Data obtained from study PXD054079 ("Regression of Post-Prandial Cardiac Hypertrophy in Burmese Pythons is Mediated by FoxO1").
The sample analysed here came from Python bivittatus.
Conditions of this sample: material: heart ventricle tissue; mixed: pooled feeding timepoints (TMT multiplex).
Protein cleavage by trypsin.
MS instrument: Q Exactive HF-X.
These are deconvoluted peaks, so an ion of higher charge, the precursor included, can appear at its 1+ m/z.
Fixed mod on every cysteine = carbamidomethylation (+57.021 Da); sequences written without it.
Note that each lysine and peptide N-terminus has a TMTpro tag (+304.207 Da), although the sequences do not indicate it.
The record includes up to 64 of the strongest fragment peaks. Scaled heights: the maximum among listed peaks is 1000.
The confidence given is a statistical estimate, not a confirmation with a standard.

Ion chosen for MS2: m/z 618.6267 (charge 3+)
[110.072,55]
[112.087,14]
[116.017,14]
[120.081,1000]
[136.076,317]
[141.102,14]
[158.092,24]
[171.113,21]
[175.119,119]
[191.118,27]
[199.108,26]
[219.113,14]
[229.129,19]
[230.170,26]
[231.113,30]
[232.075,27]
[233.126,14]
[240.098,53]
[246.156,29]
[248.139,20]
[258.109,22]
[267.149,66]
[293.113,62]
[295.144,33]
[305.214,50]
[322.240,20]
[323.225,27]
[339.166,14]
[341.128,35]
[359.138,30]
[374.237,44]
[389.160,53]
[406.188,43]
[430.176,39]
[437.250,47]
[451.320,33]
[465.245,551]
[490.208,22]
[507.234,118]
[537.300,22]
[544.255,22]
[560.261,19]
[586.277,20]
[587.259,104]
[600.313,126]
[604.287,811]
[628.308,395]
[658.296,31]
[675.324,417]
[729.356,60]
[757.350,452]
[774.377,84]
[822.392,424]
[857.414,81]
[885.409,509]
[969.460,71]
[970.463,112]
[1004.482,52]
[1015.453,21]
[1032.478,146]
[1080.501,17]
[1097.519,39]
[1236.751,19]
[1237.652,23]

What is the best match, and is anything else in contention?
CYEQFFAPTCAR
Estimated confidence: confident, 99%
Competing matches: none

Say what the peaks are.
* 120.081 = F immonium
* 604.287 = y5
* 465.245 = b1
* 885.409 = b4
* 757.350 = b3
* 822.392 = y7
* 675.324 = y6
* 628.308 = b2
* 136.076 = Y immonium
* 1032.478 = b5
* 600.313 = a2
* 175.119 = y1
* 507.234 = y4
* 587.259 = y5-17
* 857.414 = a4
* 969.460 = y8
* 267.149 = int. FF-28
* 293.113 = int. YE
* 729.356 = a3
* 389.160 = y3-17
* 240.098 = int. EQ-18
* 1004.482 = a5
* 305.214 = whole tag
* 437.250 = a1
* 406.188 = y3
* 430.176 = int. APTC
* 1097.519 = y9
* 341.128 = int. PTC-18
* 295.144 = int. FF
* 658.296 = y6-17
* 359.138 = int. PTC
* 246.156 = y2
* 191.118 = int. FA-28
* 232.075 = int. CA
* 199.108 = int. PT
* 158.092 = y1-17
* 258.109 = int. EQ
* 490.208 = y4-17
* 171.113 = int. PT-28
* 1015.453 = b5-17
* 586.277 = y5-18
* 229.129 = y2-17
* 1080.501 = y9-17
* 219.113 = int. FA
* 112.087 = R-17 immonium

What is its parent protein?
LIM domain-binding protein 3 (LDB3, A0A9F5J5J3), residues 236 to 247.